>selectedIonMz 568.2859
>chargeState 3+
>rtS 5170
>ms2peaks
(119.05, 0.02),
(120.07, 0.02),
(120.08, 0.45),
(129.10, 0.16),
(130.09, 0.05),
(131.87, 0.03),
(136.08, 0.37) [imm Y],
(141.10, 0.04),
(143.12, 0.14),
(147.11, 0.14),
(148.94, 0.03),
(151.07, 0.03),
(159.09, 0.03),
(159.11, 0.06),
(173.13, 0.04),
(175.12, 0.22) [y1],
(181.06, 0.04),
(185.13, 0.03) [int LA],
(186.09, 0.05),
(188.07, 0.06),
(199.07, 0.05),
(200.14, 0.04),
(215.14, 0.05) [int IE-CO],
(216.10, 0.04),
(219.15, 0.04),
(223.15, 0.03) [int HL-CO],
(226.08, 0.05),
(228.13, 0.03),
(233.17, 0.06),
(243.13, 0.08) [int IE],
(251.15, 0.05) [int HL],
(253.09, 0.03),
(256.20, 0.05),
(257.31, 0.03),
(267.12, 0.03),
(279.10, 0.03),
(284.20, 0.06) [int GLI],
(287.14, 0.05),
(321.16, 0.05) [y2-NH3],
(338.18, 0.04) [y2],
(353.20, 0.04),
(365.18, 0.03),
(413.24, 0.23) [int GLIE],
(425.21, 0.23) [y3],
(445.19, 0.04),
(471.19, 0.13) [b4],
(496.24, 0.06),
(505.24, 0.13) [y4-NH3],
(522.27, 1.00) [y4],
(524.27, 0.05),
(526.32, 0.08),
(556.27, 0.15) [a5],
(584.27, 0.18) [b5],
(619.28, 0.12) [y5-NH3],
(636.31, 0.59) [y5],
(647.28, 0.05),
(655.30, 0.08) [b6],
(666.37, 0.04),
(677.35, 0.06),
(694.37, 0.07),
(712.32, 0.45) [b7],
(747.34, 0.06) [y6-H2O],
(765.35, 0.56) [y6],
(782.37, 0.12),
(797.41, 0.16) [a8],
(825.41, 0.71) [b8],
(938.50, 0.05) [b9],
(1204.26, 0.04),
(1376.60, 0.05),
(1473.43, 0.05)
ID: MAMHLAGLIENPSYR (0.99)
Chemical formula: C74H119N21O21S2 | Precursor mass error: +1.6 ppm | Share of listed intensity explained: 68% | Bonds covered: 11 of 14 | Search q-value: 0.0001 | Protein: 4-hydroxy-tetrahydrodipicolinate synthase (dapA, O25657) | Species: Helicobacter pylori | Measured neutral mass: 1701.836 Da | Stretches of unproven order: M1-H4

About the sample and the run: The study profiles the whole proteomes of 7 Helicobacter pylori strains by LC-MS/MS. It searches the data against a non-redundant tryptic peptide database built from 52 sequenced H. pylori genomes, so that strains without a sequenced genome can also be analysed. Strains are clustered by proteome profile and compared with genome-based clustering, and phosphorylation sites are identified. Recorded for this sample: organism: Helicobacter pylori. Digestion enzyme: trypsin.